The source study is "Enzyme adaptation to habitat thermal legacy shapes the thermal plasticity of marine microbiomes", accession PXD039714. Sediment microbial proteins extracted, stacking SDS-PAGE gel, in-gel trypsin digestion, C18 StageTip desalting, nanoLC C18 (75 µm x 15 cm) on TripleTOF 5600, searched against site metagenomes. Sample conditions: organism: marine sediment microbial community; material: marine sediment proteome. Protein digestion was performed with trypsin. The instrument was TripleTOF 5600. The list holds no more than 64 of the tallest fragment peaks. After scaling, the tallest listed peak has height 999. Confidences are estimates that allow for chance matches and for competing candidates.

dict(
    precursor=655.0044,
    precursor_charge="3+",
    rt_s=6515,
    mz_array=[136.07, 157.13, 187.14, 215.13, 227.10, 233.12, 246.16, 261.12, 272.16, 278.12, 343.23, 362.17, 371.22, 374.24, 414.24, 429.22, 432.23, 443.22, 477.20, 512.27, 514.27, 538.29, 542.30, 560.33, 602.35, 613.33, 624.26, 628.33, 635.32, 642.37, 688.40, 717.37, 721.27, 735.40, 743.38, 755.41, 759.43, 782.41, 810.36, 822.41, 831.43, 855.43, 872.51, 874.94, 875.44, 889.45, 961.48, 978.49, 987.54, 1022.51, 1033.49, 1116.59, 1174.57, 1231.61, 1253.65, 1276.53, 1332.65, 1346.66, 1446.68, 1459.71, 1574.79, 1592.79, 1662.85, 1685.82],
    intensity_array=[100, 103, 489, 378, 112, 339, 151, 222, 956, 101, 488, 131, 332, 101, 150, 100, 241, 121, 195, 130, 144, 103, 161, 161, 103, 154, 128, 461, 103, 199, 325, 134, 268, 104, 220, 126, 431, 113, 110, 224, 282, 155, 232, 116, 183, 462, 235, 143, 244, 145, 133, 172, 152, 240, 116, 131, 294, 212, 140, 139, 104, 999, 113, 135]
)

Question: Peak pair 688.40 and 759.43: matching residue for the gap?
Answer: Between the peaks lies a gap of 71.03, matching alanine (A), for which the residue mass is 71.04.

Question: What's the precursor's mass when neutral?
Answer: A neutral mass of 1961.991 Da follows from (m/z − 1.00728) × 3.

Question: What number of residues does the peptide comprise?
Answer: 19 residues.

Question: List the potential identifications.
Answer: TLGVPYTDEDIAGAKDAVK
Reliability: confident, 99%

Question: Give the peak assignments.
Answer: 1592.79 = y15, 272.16 = b3, 187.14 = a2, 343.23 = a4, 759.43 = y8, 215.13 = b2, 371.22 = b4, 688.40 = y7, 1332.65 = b13, 721.27 = int(PYTDED), 987.54 = y10, 1231.61 = y12, 872.51 = y9, 477.20 = int(PYTD), 875.44 = y17++ 13C, 1116.59 = y11, 560.33 = y5, 613.33 = b6-H2O, 362.17 = int(PYT), 874.94 = y17++, 1574.79 = y15-H2O, 136.07 = imm. Y

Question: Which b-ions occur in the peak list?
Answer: b2, b3, b4 and b13.

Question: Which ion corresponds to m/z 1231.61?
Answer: The identity of the m/z 1231.61 peak is y12: the last 12 residues (DEDIAGAKDAVK), charge 1+.

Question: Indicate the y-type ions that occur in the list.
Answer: y5, y7, y8, y9, y10, y11, y12, y15 and y17.

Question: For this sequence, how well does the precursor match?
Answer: Since the calculated m/z is 655.0055, the error works out to -1.6 ppm.